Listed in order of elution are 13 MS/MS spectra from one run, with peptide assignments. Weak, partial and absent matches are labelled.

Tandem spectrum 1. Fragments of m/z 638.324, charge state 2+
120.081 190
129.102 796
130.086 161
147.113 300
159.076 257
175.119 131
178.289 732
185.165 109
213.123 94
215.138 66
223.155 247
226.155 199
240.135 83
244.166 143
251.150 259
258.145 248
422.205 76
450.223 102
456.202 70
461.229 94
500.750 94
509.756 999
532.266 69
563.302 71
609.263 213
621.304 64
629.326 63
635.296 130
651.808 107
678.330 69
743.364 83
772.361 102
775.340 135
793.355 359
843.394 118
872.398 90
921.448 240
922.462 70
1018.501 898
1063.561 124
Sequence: TGVPKN[Deamidated]DLSSEK
Assignment confidence: 99%
Also possible: n/a
PTMs: deamidation on N6
Molecular formula: C53H90N14O22
Backbone bonds with an ion: 9 of 11
Neutral mass: 1274.633 Da
Labelled peaks:
129.102  y1-H2O
130.086  y1-NH3
147.113  y1
159.076  b2
226.155  int PK
240.135  b3-H2O
258.145  b3
450.223  y4
461.229  y8++
500.750  b10++
509.756  y9++
563.302  y5
678.330  y6
775.340  y7-H2O
793.355  y7
921.448  y8
1018.501  y9

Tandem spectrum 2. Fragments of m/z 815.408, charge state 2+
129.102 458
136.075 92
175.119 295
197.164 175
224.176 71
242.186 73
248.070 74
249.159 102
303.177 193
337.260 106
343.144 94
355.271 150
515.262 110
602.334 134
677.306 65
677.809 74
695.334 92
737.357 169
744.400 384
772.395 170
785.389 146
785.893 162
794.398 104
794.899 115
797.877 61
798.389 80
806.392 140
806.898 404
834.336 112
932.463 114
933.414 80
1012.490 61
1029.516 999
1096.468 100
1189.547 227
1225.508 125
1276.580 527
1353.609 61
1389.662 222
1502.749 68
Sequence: no confident match
Neutral mass: 1628.801 Da

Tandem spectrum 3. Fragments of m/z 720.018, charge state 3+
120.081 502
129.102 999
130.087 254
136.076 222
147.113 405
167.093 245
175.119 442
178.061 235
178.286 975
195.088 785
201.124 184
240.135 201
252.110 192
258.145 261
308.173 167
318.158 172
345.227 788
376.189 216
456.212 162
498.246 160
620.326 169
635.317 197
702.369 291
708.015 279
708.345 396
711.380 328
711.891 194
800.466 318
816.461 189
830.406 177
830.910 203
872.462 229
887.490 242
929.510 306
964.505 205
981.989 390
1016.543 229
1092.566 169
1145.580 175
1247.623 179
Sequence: GHGFVHFETEEAAERAIEK picked at isotope +1
Assignment confidence: 99%
Also possible: n/a
PTMs: none
Molecular formula: C95H141N27O31
Backbone bonds with an ion: 10 of 18
Neutral mass: 2157.032 Da (M+1 peak)
Labelled peaks:
120.081  F immonium
129.102  y1-H2O
130.087  y1-NH3
147.113  y1
167.093  a2
195.088  b2
252.110  b3
258.145  y2-H2O
318.158  b6++
456.212  b8++
498.246  b5
635.317  b6
816.461  y7
830.406  y14++
830.910  y14++ isotope
887.490  y8
981.989  y17++
1016.543  y9
1145.580  y10

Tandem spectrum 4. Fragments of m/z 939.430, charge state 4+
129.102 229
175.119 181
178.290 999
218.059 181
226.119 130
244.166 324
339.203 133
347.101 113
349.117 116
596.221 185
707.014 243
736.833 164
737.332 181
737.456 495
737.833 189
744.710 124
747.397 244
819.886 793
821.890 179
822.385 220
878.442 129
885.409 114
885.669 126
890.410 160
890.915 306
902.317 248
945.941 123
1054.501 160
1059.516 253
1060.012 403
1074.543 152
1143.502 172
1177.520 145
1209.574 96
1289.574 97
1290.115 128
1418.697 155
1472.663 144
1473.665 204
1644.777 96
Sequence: GC[Carbamidomethyl]PGHSPQDQLC[Carbamidomethyl]GELPLQHGLPEAC[Carbamidomethyl]HMHVQHAR picked at isotope +1
Assignment confidence: 75%
Also possible: GC[Carbamidomethyl]PGHSPQDQLC[Carbamidomethyl]GELPLQ[Deamidated]HGLPEAC[Carbamidomethyl]HMHVQHAR (10%)
Deamidation and a 13C precursor both add about 1 Da.
Neutral mass: 3753.691 Da (M+1 peak)
Labelled peaks (first sequence):
175.119  y1
218.059  b2
339.203  int PLQ
347.101  int C[Carbamidomethyl]GE
596.221  b6
736.833  y12++
737.332  y12++ isotope
737.833  y12++ 2nd isotope
747.397  y6
821.890  y14++
822.385  y14++ isotope
878.442  y7
890.410  y15++
890.915  y15++ isotope
945.941  y16-NH3++
1059.516  y18++
1060.012  y18++ isotope
1177.520  b11
1472.663  y12
1473.665  y12 isotope

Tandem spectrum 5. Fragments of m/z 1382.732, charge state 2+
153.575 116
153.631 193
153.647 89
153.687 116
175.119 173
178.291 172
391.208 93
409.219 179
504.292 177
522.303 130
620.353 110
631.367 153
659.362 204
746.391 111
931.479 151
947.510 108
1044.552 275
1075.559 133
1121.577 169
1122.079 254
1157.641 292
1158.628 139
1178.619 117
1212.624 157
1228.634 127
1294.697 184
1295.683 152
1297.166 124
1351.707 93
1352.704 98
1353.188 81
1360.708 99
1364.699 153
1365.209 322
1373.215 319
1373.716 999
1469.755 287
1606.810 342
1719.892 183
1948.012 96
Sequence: GLHTLHSANIIHGSLHQNNVFALNR picked at isotope +1
Assignment confidence: 99%
Also possible: n/a
PTMs: none
Molecular formula: C121H191N41O34
Backbone bonds with an ion: 16 of 24
Neutral mass: 2763.449 Da (M+1 peak)
Labelled peaks:
175.119  y1
391.208  b4-H2O
409.219  b4
504.292  b5-H2O
522.303  b5
620.353  y5
631.367  a6
659.362  b6
746.391  b7
931.479  b9
947.510  y8
1044.552  b10
1075.559  y9
1121.577  y20++
1122.079  y20++ isotope
1157.641  b11
1212.624  y10
1228.634  y22++
1294.697  b12
1297.166  y23++
1351.707  b13
1352.704  b13 isotope
1373.215  parent-H2O++
1373.716  parent-NH3++
1469.755  y13
1606.810  y14
1719.892  y15

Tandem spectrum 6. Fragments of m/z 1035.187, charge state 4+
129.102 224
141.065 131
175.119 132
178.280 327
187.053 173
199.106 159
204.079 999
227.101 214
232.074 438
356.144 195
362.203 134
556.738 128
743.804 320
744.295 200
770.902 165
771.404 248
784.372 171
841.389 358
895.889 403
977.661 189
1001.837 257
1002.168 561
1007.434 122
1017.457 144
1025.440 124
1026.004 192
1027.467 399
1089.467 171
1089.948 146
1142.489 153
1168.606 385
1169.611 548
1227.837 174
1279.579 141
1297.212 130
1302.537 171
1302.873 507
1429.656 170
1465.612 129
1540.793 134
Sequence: C[Carbamidomethyl]APEEGC[Carbamidomethyl]LTTHSSTADLEEEEPVEGEHDWGPGMHSGAK picked at isotope +1
Assignment confidence: 90%
Also possible: n/a
PTMs: carbamidomethylation on C1 and carbamidomethylation on C7
Molecular formula: C170H254N48O67S3
Backbone bonds with an ion: 9 of 37
Neutral mass: 4136.719 Da (M+1 peak)
Labelled peaks:
129.102  y1-H2O
204.079  a2
232.074  b2
356.144  int PEE
362.203  y4
784.372  y8
841.389  y9
895.889  y17++
1027.467  y10
1089.467  y20++
1142.489  y11
1302.537  y36+++
1302.873  y36+++ isotope
1465.612  y14

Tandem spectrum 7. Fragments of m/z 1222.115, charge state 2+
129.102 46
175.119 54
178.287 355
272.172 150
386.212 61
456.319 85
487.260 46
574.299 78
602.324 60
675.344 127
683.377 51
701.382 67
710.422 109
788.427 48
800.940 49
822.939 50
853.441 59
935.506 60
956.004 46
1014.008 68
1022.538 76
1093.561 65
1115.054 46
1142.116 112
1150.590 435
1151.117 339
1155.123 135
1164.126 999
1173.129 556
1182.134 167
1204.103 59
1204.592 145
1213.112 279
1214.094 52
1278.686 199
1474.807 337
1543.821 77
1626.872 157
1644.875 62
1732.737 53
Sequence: LTTTGQVTS[Phospho]PVKGASFITSTNPR
Assignment confidence: 95%
Also possible: n/a
PTMs: phosphorylation on S9
Molecular formula: C102H172N29O38P
Backbone bonds with an ion: 17 of 22
Neutral mass: 2442.215 Da
Labelled peaks:
175.119  y1
272.172  y2
386.212  y3
487.260  y4
574.299  y5
602.324  b6
675.344  y6
683.377  b7-H2O
701.382  b7
788.427  y7
822.939  y16-H3PO4++
935.506  y8
1014.008  y19++
1022.538  y9
1093.561  y10
1115.054  y21++
1150.590  y11
1173.129  parent-H3PO4++
1213.112  parent-H2O++
1278.686  y12
1474.807  y14
1543.821  y15-H3PO4
1644.875  y16-H3PO4

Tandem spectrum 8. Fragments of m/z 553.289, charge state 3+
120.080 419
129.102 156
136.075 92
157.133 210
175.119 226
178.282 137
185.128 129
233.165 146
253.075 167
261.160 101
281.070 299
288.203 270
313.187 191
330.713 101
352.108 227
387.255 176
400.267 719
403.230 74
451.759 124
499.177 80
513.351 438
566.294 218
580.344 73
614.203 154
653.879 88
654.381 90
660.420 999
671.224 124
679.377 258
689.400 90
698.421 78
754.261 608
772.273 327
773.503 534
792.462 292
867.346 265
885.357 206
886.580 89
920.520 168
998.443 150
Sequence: C[Pyro-carbamidomethyl]HAFDGTILFLPKR
Assignment confidence: 75%
Also possible: n/a
Neutral mass: 1656.845 Da
Labelled peaks:
120.080  F immonium
175.119  y1
233.165  int LF-CO
253.075  a2
261.160  int LF
281.070  b2
330.713  y5++
352.108  b3
387.255  y6++
400.267  y3
499.177  b4
513.351  y4
580.344  y10++
614.203  b5
653.879  y11++
654.381  y11++ isotope
660.420  y5
671.224  b6
689.400  y12++
754.261  b7-H2O
772.273  b7
773.503  y6
867.346  b8-H2O
885.357  b8
886.580  y7
998.443  b9

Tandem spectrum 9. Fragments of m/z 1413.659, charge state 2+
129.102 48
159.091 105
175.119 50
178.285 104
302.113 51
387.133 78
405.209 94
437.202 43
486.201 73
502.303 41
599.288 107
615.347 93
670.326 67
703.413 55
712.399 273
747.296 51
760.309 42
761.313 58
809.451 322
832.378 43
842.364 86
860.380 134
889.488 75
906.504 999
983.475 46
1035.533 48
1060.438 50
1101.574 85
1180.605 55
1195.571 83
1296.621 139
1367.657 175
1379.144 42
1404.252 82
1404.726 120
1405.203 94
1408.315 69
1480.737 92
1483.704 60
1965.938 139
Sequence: GVDWSDSLPEC[Carbamidomethyl]VIATC[Carbamidomethyl]EPPPPISNGK picked at isotope +1
Assignment confidence: 90%
Also possible: n/a
PTMs: carbamidomethylation on C11 and carbamidomethylation on C16
Molecular formula: C122H189N31O42S2
Backbone bonds with an ion: 12 of 25
Neutral mass: 2825.303 Da (M+1 peak)
Labelled peaks:
129.102  a2
159.091  W immonium
302.113  int DW
387.133  int PEC[Carbamidomethyl]
405.209  y4
486.201  int PEC[Carbamidomethyl]V
502.303  int PPPPI
599.288  int PEC[Carbamidomethyl]VI
615.347  y6
670.326  int PEC[Carbamidomethyl]VIA
712.399  y7
747.296  b7
809.451  y8
832.378  a8
842.364  b8-H2O
860.380  b8
889.488  y9-NH3
906.504  y9
983.475  y18++
1035.533  y10
1195.571  y11
1296.621  y12
1367.657  y13
1480.737  y14
1965.938  y18

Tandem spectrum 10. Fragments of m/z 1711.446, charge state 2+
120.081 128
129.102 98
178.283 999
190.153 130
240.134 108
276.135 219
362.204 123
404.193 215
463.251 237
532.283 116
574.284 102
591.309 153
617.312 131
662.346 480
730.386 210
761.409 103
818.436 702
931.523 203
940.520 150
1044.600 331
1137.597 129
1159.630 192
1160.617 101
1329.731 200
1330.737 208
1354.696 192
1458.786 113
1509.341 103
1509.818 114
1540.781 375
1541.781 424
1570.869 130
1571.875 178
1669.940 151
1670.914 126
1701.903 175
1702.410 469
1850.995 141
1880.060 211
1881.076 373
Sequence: AGFQKPTPIQSQAWPIVLQGIDLIGVAQTGTGK picked at isotope +2
Assignment confidence: 65%
Also possible: AGFQKPTPIQSQAWPIVLQ[Deamidated]GIDLIGVAQTGTGK picked at isotope +1 (30%)
Deamidation and a 13C precursor both add about 1 Da.
Neutral mass: 3420.877 Da (M+2 peak)
Labelled peaks (first sequence):
120.081  F immonium
129.102  y1-H2O
276.135  b3
362.204  y4
404.193  b4
463.251  y5
532.283  b5
574.284  y6-NH3
591.309  y6
662.346  y7
730.386  b7
761.409  y8
818.436  y9
931.523  y10
940.520  b9
1044.600  y11
1137.597  b11-H2O
1159.630  y12
1329.731  y14
1330.737  y14 isotope
1354.696  b13
1540.781  b14
1541.781  b14 isotope
1570.869  y16
1571.875  y16 isotope
1669.940  y17
1701.903  parent-NH3++
1702.410  parent-NH3++ isotope
1880.060  y19
1881.076  y19 isotope

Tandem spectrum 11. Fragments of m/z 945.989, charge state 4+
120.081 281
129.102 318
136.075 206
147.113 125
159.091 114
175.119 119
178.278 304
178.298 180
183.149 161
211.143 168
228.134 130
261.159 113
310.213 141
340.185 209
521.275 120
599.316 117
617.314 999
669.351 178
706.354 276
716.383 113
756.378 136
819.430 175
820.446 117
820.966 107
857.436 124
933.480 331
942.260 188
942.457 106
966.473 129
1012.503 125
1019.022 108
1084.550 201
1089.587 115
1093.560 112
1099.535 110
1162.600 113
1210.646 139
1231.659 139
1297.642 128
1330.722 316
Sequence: IFAVEILDKSDVPLVVLYDTSGEDDININATC[Carbamidomethyl]LK picked at isotope +1
Assignment confidence: 60%
Also possible: n/a
Neutral mass: 3779.927 Da (M+1 peak)
Labelled peaks:
120.081  F immonium
129.102  y1-H2O
136.075  Y immonium
147.113  y1
261.159  b2
310.213  int VPL
521.275  y4
706.354  y6
819.430  y7
933.480  y8
1231.659  b11
1330.722  b12

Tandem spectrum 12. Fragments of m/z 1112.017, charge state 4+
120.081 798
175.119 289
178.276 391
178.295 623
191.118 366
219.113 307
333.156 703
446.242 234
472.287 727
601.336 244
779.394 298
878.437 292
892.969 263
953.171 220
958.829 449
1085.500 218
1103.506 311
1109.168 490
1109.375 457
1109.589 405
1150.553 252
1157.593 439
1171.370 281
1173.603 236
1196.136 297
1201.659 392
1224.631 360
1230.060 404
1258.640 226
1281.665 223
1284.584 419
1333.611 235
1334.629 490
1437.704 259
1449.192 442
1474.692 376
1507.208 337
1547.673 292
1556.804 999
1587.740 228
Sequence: FANLMQEFQHWDPDILC[Carbamidomethyl]LQEVQEDHYWEQLEPSLR picked at isotope +1
Assignment confidence: 90%
Also possible: n/a
PTMs: carbamidomethylation on C17
Molecular formula: C200H287N51O61S2
Backbone bonds with an ion: 9 of 34
Neutral mass: 4444.039 Da (M+1 peak)
Labelled peaks:
120.081  F immonium
175.119  y1
191.118  a2
219.113  b2
333.156  b3
446.242  b4
472.287  y4
601.336  y5
1157.593  y9
1230.060  y19++
1333.611  y31+++
1334.629  y21-NH3++
1449.192  y23++
1547.673  b12

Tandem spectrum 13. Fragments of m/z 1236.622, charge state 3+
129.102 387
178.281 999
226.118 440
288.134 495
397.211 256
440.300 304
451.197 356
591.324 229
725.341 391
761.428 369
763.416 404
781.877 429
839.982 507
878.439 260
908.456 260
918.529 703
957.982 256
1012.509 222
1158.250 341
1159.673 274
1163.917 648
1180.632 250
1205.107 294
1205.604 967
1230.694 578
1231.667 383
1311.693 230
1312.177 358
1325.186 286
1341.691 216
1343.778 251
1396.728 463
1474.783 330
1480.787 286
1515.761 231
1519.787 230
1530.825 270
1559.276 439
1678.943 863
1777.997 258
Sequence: FAPQFSGYQQQDSQ[Deamidated]ELLAFILDGLHEDLNRVK
Assignment confidence: 20%
Also possible: FAPQFSGYQQ[Deamidated]QDSQELLAFILDGLHEDLNRVK (15%); FAPQFSGYQQQ[Deamidated]DSQELLAFILDGLHEDLNRVK (15%)
Positional isomers that this scan does not fully resolve.
Neutral mass: 3706.844 Da
Labelled peaks (first sequence):
129.102  y1-H2O
761.428  y13++
1163.917  y30+++
1205.107  y21-NH3++
1341.691  y23++
1515.761  y26++
1559.276  y27++

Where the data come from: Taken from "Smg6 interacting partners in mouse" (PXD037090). The biological source of the sample is Mus musculus. Recorded for this sample: material: chromatoid body from testis; genotype: control (Smg6 floxed, Ngn3-Cre negative); extract: DDX4 immunoprecipitation (chromatoid body isolation). Peptides were produced with trypsin as the protease. Instrument used: LTQ Orbitrap Elite. Fragmentation used: HCD.